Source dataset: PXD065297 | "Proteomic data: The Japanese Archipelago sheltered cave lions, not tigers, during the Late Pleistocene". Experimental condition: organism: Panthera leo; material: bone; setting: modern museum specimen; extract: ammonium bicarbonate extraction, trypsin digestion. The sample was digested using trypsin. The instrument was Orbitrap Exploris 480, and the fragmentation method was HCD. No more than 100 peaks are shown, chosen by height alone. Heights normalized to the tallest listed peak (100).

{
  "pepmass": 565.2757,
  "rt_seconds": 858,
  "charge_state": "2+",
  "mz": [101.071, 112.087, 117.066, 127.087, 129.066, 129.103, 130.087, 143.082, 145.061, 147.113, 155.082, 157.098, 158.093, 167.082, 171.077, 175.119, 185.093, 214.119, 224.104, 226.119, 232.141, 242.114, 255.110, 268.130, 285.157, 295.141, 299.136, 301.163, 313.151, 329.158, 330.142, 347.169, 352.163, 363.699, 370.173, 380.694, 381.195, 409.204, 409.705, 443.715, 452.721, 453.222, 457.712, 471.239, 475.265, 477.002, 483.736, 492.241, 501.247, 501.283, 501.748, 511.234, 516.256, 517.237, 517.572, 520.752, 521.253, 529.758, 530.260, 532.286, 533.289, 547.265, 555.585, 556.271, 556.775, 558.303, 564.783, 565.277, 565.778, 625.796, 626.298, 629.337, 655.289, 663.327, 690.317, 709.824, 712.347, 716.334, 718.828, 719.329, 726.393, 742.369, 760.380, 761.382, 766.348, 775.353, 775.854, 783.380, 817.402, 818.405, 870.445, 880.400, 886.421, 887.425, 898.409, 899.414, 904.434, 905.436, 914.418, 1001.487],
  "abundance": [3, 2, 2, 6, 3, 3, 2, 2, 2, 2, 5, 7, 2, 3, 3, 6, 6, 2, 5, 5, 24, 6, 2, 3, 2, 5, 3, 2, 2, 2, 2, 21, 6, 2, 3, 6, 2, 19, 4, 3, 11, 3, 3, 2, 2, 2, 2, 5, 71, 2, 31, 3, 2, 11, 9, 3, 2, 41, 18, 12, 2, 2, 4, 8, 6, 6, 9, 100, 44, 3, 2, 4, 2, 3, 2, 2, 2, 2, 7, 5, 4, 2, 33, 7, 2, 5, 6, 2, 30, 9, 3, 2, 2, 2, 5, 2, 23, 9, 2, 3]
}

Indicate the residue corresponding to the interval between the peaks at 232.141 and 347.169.
A gap of 115.028 fits aspartate (D), residue mass 115.027.

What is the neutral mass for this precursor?
Using (m/z − 1.00728) × 2, the mass is 1128.537 Da.

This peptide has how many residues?
It contains 12 residues.

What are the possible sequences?
AGPSGPMGKDGR - 0.99

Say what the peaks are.
175.12 y1 +R
232.14 y2 +G
347.17 y3 +D
475.27 y4 +K
532.29 y5 +G
663.33 y6 +M
760.38 y7 +P
380.69 y7++
817.40 y8 +G
409.20 y8++
904.43 y9 +S
452.72 y9++
1001.49 y10 +P
501.25 y10++
529.76 y11++ +G
129.07 b2 +AG
226.12 b3 +P
313.15 b4 +S
370.17 b5 +G
655.29 b8 +PMG
783.38 b9 +K
898.41 b10 +D
158.09 y1-NH3
329.16 y3-H2O
330.14 y3-NH3
742.37 y7-H2O
886.42 y9-H2O
443.72 y9-H2O++
492.24 y10-H2O++
520.75 y11-H2O++
295.14 b4-H2O
352.16 b5-H2O
880.40 b10-H2O
101.07 a2
285.16 a4
556.27 parent-H2O++
565.28 parent++
117.07 internal SG-CO
127.09 internal GP-CO
145.06 internal SG
155.08 internal GP
157.10 internal PS-CO
167.08 internal PS-H2O
185.09 internal PS
224.10 internal GPS-H2O
242.11 internal GPS
299.14 internal GPSG
112.09 Imm-R-NH3
381.20 y7++ iso1
409.71 y8++ iso1
453.22 y9++ iso1
501.75 y10++ iso1
521.25 y11-H2O++ iso1
530.26 y11++ iso1
533.29 y5 iso1
556.78 parent-H2O++ iso1
565.78 parent++ iso1
761.38 y7 iso1
818.41 y8 iso1
887.43 y9-H2O iso1
899.41 b10 iso1
905.44 y9 iso1

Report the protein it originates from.
Collagen type I alpha 2 chain (COL1A2, A0A8C8XMR9, Panthera leo), residues 1057 to 1068; number of other genes with the same peptide: 1.

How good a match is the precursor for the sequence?
The calculated value is m/z 565.2746, and the resulting error is +2.0 ppm.